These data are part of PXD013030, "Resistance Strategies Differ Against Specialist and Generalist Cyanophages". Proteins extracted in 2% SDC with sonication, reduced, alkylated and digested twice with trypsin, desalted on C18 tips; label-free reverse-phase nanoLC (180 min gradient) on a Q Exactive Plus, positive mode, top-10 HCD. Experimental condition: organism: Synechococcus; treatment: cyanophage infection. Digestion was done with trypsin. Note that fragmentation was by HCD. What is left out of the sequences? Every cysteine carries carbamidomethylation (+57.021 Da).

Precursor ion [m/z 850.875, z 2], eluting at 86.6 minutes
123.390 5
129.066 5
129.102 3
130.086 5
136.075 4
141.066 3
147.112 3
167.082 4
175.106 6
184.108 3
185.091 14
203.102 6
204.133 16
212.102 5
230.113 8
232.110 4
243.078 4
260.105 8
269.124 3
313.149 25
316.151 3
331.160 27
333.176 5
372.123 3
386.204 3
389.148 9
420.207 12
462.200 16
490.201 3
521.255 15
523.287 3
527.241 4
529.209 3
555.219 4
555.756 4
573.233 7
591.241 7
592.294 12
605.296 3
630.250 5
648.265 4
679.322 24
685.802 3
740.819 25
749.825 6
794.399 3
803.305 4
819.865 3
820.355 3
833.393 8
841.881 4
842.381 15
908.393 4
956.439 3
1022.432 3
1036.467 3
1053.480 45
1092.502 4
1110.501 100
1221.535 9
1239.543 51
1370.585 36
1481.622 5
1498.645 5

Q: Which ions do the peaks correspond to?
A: [(1110.501, "y11"), (1239.543, "y12"), (1053.480, "y10"), (1370.585, "y13"), (331.160, "b3"), (313.149, "b3-18"), (740.819, "y14-18^2+"), (679.322, "y7"), (204.133, "y2"), (462.200, "b4"), (842.381, "y8"), (521.255, "y5"), (185.091, "b2-18"), (420.207, "y4"), (592.294, "y6"), (389.148, "int(QME)"), (1221.535, "y12-18"), (260.105, "int(QM)"), (230.113, "int(TQ)"), (591.241, "b5"), (573.233, "b5-18"), (175.106, "a2"), (749.825, "y14^2+"), (203.102, "b2"), (1498.645, "y14"), (1481.622, "y14-17"), (630.250, "b6-18"), (333.176, "y3"), (212.102, "int(PN)"), (130.086, "y1-17"), (648.265, "b6"), (232.110, "int(QM-28)"), (555.756, "y11^2+"), (527.241, "y10^2+"), (136.075, "imm(Y)"), (184.108, "int(PN-28)"), (685.802, "y13^2+"), (129.102, "y1-18"), (269.124, "int(GPN)"), (147.112, "y1"), (316.151, "y3-17")]

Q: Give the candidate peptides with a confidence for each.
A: TTQMEGPNYSATSEGK [firm]